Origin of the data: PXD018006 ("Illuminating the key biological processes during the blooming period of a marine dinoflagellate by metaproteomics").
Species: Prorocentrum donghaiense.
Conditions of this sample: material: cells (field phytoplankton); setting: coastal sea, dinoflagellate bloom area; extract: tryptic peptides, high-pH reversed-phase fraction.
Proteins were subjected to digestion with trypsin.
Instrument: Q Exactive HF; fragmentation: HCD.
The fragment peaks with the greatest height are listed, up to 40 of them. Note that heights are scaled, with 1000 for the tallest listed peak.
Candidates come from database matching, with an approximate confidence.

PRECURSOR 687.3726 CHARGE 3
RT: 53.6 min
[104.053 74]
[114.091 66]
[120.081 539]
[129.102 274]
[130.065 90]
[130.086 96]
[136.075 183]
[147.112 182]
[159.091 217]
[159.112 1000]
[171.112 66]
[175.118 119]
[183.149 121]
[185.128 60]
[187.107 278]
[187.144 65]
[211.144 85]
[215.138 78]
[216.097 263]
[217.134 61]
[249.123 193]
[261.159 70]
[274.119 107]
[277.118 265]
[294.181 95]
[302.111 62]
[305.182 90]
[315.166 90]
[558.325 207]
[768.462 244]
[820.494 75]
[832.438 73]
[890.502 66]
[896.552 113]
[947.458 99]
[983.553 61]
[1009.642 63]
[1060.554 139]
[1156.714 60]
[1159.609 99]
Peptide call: SVDWTSDIFIKPLPGVSAK
Posterior probability: 90%
Lower-ranked matches: none in contention
Mods: none | Formula: C96H150N22O28 | Calculated mass: 2059.0990 Da | Neutral mass: 2059.096 Da | Order taken from the database: S1-V2, D3-I8, P12-L13, P14-V16, S17-A18
What each peak is:
ion	m/z
y(1) +K	147.112
y(3) +SA	305.182
y(6) +PGV	558.325
y(8) +PL	768.462
y(9) +K	896.552
y(10) +I	1009.642
y(11) +F	1156.714
b(2) +SV	187.107
y(1)-H2O	129.102
y(1)-NH3	130.086
a(2)	159.112
int PL-CO	183.149
int PL	211.144
int IF	261.159
int DW-CO	274.119
int DW	302.111
int GVSA	315.166
imm. F	120.081
imm. W	159.091